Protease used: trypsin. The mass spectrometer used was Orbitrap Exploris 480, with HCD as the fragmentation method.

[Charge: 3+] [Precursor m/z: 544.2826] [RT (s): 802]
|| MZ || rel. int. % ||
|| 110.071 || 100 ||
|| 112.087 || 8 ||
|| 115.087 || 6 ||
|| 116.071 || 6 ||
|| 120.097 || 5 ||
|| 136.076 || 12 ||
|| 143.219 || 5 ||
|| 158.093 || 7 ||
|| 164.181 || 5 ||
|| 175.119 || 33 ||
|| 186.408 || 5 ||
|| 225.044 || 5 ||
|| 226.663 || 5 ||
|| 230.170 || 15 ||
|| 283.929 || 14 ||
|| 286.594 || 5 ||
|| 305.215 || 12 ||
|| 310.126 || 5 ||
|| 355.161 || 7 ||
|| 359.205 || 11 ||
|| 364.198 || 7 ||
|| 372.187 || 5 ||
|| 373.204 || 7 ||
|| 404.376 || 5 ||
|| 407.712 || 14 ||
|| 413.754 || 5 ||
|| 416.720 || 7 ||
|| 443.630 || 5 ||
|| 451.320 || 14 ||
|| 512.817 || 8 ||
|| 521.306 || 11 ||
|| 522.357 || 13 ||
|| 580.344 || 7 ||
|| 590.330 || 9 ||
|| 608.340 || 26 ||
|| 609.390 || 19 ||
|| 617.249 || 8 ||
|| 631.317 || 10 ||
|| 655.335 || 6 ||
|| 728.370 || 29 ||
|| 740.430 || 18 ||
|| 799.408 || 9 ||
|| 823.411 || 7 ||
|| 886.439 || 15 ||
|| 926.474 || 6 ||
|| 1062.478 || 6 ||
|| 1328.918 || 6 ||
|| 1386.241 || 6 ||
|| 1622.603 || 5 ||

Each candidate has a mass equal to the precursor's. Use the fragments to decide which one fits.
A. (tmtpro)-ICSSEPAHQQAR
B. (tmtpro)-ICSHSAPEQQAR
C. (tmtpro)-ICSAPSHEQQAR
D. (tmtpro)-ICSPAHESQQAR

B: (tmtpro)-ICSHSAPEQQAR.

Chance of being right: 0.99
Identified fragments:
imm. H 110.071
y1 175.119
y6 728.370
b3 608.340
y8 886.439
b5-H2O 2+ 407.712
cleaved tag 305.215
b2 521.306
y5 631.317
y7 799.408
b3-H2O 590.330
imm. R-NH3 112.087
b5 2+ 416.720
a3 580.344
y1-NH3 158.093
b4 2+ 373.204
b4-H2O 2+ 364.198
internal PEQ 355.161